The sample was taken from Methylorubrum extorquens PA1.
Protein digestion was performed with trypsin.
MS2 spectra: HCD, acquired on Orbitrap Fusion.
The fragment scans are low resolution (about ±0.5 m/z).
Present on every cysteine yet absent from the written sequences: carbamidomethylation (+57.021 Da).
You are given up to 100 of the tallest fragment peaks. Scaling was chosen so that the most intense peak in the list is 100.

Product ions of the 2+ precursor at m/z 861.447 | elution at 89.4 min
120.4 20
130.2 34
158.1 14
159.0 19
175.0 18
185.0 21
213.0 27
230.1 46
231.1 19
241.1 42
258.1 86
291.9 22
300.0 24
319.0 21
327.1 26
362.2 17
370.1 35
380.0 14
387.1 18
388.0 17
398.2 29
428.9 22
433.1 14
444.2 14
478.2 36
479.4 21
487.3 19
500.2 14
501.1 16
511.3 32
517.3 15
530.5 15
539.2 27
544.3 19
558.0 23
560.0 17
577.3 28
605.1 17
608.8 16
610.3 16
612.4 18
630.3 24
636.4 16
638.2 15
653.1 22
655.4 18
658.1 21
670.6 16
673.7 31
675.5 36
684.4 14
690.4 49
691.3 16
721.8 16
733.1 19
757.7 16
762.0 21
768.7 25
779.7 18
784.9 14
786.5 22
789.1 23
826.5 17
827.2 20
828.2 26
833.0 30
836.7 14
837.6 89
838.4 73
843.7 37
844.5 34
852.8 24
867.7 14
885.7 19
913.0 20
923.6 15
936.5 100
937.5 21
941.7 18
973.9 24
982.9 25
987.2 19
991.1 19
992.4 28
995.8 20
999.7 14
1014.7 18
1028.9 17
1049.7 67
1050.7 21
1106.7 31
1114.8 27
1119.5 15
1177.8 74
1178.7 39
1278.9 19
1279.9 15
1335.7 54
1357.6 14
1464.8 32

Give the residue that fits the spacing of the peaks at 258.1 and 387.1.
A difference of 129.0 is observed; it matches glutamate (E), residue mass 129.0.

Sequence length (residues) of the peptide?
It contains 16 residues.

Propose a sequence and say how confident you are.
WAEGTGALVFLVSSER (prob. 0.99)

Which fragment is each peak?
y8	936.5
y7	837.6
b2	258.1
y11	1177.8
y9	1049.7
y13	1335.7
y6	690.4
a2	230.1
y11 13C	1178.7
y4	478.2
y14	1464.8
y5	577.3
precursor-H2O(2+)	852.8
b8	786.5
y8 13C	937.5
y9 13C	1050.7
y14(2+)	733.1
y12	1278.9
b9	885.7
y1	175.0
b3	387.1
b7-H2O	655.4
y6 13C	691.3
y12 13C	1279.9
a5	517.3
y1-NH3	158.1
b4	444.2

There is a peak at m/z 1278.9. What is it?
At m/z 1278.9 the ion is y12, which denotes the last 12 residues (TGALVFLVSSER), charge 1+.

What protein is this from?
Nitroreductase family protein (KEC54_25515, A0AAX3WDR6), residues 85 to 100 (not unique: other genes encoding it, 2).

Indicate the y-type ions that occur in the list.
y1, y4, y5, y6, y7, y8, y9, y11, y12, y13 and y14.

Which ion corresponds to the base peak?
For m/z 936.5, the assignment is y8: the last 8 residues (VFLVSSER), charge 1+.